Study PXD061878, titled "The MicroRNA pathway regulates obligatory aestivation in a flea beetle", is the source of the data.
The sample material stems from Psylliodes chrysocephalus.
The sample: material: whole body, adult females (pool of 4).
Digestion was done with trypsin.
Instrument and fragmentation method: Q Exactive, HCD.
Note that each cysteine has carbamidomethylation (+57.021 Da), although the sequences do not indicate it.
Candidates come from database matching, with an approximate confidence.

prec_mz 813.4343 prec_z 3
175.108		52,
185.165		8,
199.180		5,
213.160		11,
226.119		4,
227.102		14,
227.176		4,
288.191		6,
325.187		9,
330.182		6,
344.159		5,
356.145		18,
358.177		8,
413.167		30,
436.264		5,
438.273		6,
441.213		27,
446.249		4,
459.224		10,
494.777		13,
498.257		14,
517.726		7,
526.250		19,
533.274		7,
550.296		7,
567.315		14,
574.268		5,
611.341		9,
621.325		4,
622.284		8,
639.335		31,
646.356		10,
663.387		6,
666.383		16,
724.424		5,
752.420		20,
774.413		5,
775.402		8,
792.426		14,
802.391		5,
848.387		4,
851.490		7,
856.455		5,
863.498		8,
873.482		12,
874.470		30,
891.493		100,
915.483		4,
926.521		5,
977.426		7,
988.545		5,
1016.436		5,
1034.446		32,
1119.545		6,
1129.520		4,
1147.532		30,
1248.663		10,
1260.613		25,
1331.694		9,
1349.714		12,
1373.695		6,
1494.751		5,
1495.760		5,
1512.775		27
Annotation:
ion	m/z
y2	175.11
IV-CO internal	185.17
LL-CO internal	199.18
IV internal	213.16
b3	226.12
PE internal	227.10
LL internal	227.18
y3	288.19
PLN internal	325.19
PEE internal	356.15
PPY internal	358.18
PEEG internal	413.17
PLNL internal	438.27
PPYT internal	459.22
PEEGL internal	526.25
b6-NH3	533.27
b6	550.30
PLNLE internal	567.32
PPYTY internal	622.28
PEEGLL internal	639.34
b7-NH3	646.36
b7	663.39
PLNLEV internal	666.38
b8-H2O	774.41
b8-NH3	775.40
b8	792.43
a9	863.50
b9-H2O	873.48
b9-NH3	874.47
b9	891.49
y9	926.52
b10	988.55
b12	1248.66
b13-H2O	1331.69
b13	1349.71
b14-H2O	1494.75
b14-NH3	1495.76
b14	1512.78
Match: GPAPLNLEVPPYTYPEEGLLIVG
Confidence: 0.99
Lower-ranked matches: -
Formula: C115H176N24O34; Intensity explained: 68%; Protein: Cytochrome b-c1 complex subunit Rieske, mitochondrial (PSYICH_LOCUS13911, A0A9P0DAI0); Position in protein: 246-268; Precursor neutral mass: 2437.281 Da